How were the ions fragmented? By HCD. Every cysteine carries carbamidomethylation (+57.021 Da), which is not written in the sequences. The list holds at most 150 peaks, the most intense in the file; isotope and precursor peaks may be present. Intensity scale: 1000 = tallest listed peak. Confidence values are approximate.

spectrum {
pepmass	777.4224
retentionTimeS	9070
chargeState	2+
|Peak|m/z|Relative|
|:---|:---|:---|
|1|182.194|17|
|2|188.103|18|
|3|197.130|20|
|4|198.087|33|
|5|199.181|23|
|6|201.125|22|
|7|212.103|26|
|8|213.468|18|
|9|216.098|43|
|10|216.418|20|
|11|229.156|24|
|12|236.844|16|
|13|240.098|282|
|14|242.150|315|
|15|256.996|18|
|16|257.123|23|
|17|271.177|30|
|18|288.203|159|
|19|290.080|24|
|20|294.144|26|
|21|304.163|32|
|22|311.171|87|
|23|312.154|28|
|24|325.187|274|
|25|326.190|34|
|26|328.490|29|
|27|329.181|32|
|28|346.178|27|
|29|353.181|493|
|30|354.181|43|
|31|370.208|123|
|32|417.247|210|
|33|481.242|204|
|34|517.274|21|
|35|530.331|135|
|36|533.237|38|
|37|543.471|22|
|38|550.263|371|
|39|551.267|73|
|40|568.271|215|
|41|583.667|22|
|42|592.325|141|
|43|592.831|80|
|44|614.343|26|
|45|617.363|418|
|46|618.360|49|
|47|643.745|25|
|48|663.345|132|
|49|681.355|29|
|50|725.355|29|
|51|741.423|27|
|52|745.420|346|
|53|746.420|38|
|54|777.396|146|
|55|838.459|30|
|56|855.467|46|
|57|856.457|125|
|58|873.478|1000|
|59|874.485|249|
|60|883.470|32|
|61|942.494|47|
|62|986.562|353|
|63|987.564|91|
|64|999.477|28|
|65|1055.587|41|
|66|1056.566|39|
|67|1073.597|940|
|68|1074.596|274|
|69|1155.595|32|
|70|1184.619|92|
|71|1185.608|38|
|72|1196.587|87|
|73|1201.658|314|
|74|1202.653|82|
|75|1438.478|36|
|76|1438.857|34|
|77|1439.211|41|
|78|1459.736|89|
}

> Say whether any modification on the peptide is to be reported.
Yes, the peptide bears cyclisation to pyroglutamate on the N-terminus.

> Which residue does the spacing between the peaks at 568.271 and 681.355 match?
Here the gap is 113.084, a match for leucine or isoleucine (L/I) with its residue mass of 113.084.

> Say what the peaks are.
mz,ion
288.20,y2
417.25,y3
530.33,y4
617.36,y5
745.42,y6
873.48,y7
986.56,y8
1073.60,y9
1201.66,y10
240.10,b2
353.18,b3
481.24,b4
568.27,b5
681.36,b6
271.18,y2-NH3
855.47,y7-H2O
856.46,y7-NH3
1055.59,y9-H2O
1056.57,y9-NH3
1184.62,y10-NH3
592.33,y10-H2O^2+
550.26,b5-H2O
663.35,b6-H2O
212.10,a2
325.19,a3
188.10,int QS-CO
198.09,int QS-H2O
201.13,int SI
216.10,int QS
242.15,int QI
257.12,int QQ
311.17,int IQS-H2O
329.18,int IQS
370.21,int QIQ
326.19,a3 iso1
354.18,b3 iso1
551.27,b5-H2O iso1
592.83,y10-H2O^2+ iso1
746.42,y6 iso1
874.49,y7 iso1
987.56,y8 iso1
1074.60,y9 iso1
1202.65,y10 iso1

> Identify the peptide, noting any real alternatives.
[Gln->pyro-Glu]-QQIQSIQQSIERL, confident, 99%

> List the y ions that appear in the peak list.
y2, y3, y4, y5, y6, y7, y8, y9 and y10.